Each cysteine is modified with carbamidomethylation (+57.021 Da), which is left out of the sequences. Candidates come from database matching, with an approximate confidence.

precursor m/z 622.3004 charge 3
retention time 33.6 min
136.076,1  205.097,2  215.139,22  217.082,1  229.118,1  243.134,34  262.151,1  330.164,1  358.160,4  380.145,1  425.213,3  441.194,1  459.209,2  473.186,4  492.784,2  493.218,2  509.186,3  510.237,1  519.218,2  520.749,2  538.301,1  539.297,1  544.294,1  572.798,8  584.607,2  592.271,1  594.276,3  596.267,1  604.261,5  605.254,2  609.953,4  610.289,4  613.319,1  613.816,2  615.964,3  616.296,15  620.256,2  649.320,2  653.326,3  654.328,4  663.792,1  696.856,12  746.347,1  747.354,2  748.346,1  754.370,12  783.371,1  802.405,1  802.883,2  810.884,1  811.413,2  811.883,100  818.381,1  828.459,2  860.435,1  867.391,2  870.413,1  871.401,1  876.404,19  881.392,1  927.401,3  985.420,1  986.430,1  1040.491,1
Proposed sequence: LEDDFTCRPESVLQR, probability 0.99
Modifications: only the fixed ones | Theoretical neutral mass: 1863.8785 Da | Intensity explained: 74% | Backbone bonds with an ion: 8 of 14
Identified fragments: 215.139 -> a2, 217.082 -> int ES, 243.134 -> b2, 330.164 -> a3, 358.160 -> b3, 473.186 -> b4, 492.784 -> y8++, 519.218 -> b8++, 572.798 -> y9++, 584.607 -> y14+++, 616.296 -> p-H2O+++, 620.256 -> b5, 696.856 -> y11++, 754.370 -> y12++, 802.883 -> y13-H2O++, 811.883 -> y13++, 828.459 -> y7, 876.404 -> y14++

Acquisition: Conditions of this sample: run type: standard. Which fragmentation method? HCD. Origin: chemical peptide synthesis.